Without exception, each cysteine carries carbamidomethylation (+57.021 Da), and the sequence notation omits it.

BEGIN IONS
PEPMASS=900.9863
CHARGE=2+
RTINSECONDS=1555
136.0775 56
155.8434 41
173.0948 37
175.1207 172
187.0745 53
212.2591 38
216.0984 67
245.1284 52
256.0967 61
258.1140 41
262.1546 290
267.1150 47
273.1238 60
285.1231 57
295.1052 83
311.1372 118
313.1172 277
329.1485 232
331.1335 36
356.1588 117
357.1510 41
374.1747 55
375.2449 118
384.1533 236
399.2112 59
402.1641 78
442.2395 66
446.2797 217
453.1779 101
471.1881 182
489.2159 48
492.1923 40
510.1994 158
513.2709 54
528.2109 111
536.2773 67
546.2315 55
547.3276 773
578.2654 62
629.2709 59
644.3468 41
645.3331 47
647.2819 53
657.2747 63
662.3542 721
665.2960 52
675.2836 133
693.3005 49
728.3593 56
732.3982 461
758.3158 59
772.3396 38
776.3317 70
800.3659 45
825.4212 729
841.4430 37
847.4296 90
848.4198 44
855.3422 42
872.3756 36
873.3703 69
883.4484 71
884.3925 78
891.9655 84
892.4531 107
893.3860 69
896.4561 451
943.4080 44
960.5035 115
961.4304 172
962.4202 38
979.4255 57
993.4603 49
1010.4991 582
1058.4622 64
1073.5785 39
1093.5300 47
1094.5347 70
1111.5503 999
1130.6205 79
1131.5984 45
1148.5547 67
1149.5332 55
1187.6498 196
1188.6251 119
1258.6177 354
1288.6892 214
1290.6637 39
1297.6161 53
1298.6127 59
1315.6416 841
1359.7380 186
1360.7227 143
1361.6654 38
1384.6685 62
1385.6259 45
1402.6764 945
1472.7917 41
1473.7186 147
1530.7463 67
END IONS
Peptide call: EAQIATGGIIDPVHSHR
Match confidence: high
Precursor error: +16.8 ppm
Bonds covered: 12 of 16
Ions assigned:
173.0948 a2
175.1207 y1
311.1372 b3-H2O
329.1485 b3
399.2112 y3
442.2395 b4
513.2709 b5
536.2773 y4
728.3593 b8
732.3982 y6
841.4430 b9
847.4296 y7
891.9655 prec-H2O++
892.4531 prec-NH3++
960.5035 y8
1073.5785 y9
1130.6205 y10
1187.6498 y11
1288.6892 y12
1359.7380 y13
1472.7917 y14

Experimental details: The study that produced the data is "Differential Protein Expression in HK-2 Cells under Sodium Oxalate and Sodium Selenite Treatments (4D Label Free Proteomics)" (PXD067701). The sample was taken from Homo sapiens. Urea lysis, FASP trypsin digestion; nanoLC (EASY nLC 1200, 30 cm C18, 150 min gradient) on Q Exactive HF-X, data-dependent acquisition, HCD top 60. Sample details: strain: HK-2; material: cells; treatment: sodium oxalate. Protease for the digest: trypsin. The fragments were produced by HCD.